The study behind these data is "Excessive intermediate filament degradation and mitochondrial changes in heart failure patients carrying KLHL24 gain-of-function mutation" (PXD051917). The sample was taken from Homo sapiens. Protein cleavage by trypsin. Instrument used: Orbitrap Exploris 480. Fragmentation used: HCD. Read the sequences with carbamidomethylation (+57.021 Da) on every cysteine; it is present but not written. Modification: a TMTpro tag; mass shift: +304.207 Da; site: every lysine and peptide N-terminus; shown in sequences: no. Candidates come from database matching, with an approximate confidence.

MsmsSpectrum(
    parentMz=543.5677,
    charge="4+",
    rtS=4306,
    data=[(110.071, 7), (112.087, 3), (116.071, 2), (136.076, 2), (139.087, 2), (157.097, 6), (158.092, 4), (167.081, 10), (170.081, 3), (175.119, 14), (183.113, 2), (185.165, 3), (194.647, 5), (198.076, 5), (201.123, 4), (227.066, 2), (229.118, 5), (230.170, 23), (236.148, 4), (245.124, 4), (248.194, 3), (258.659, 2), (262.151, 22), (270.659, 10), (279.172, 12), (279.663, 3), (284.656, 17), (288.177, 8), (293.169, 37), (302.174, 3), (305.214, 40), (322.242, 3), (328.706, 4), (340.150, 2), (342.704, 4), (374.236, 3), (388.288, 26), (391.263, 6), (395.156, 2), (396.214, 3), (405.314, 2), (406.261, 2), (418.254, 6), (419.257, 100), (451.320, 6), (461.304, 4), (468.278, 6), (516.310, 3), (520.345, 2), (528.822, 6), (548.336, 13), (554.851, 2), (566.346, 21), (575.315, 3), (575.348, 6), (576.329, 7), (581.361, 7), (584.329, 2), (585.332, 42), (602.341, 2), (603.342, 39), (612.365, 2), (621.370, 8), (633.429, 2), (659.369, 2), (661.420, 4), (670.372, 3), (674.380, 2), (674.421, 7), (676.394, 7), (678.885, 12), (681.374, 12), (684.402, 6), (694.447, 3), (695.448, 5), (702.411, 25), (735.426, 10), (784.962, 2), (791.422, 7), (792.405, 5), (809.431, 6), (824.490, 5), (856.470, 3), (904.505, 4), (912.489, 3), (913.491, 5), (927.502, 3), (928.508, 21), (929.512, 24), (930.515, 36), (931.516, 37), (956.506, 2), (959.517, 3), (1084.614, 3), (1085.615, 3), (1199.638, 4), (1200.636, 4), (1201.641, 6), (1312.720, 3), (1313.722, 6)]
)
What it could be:
1) NPSVIDKQDKD, near certain, 99%
Elemental formula: C76[13C]21H162N18[15N]6O30 | Monoisotopic mass: 2170.2415 Da | Precursor mass error: +0.1 ppm | Matched intensity: 52% | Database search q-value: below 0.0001 | Species: Homo sapiens | Precursor neutral mass: 2170.242 Da | Order not shown by the fragments: K10-D11
Assignments: 566.346 -> y2 +KD; 681.374 -> y3 +D; 809.431 -> y4 +Q; 621.370 -> y5^2 +K; 678.885 -> y6^2 +D; 735.426 -> y7^2 +I; 784.962 -> y8^2 +V; 419.257 -> b1 +N; 516.310 -> b2 +P; 603.342 -> b3 +S; 702.411 -> b4 +V; 930.515 -> b6 +ID; 548.336 -> y2-H2O; 791.422 -> y4-H2O; 792.405 -> y4-NH3; 396.214 -> y4-H2O^2; 612.365 -> y5-H2O^2; 670.372 -> y6-NH3^2; 585.332 -> b3-H2O; 684.402 -> b4-H2O; 913.491 -> b6-NH3; 391.263 -> a1; 575.348 -> a3; 201.123 -> internal ID-CO; 229.118 -> internal ID; 661.420 -> internal IDK; 676.394 -> internal DKQ; 305.214 -> whole tag; 931.516 -> b6+i